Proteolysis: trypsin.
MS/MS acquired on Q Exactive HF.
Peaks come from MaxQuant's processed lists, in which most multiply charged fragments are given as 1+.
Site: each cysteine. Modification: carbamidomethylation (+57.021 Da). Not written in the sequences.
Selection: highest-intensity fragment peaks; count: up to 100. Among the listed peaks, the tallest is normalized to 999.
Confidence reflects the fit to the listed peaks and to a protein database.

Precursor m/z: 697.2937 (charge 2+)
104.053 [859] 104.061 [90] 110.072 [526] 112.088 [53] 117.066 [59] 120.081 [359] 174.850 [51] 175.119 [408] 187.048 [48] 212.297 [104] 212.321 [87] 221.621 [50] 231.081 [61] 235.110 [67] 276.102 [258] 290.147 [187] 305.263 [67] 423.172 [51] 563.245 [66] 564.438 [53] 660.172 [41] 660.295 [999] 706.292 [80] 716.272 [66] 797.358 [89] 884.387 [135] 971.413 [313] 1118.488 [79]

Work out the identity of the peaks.
104.053: immonium M | 110.072: immonium H | 112.088: immonium R-NH3 | 117.066: a2 | 120.081: immonium F | 175.119: y1 | 235.110: FS internal | 276.102: b3 | 290.147: y2 | 423.172: b4 | 563.245: y5 | 660.295: y6 | 797.358: y7 | 884.387: y8 | 971.413: y9 | 1118.488: y10

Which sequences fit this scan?
SGMFSSHPGSEDR
Chance of being right: 99%
Competing matches: n/a

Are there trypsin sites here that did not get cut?
The peptide contains none.

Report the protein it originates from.
Zn-dependent protease with chaperone function (htpX1, Q0K9K3), residues 246 to 258; the same sequence is also encoded elsewhere (other genes: 1).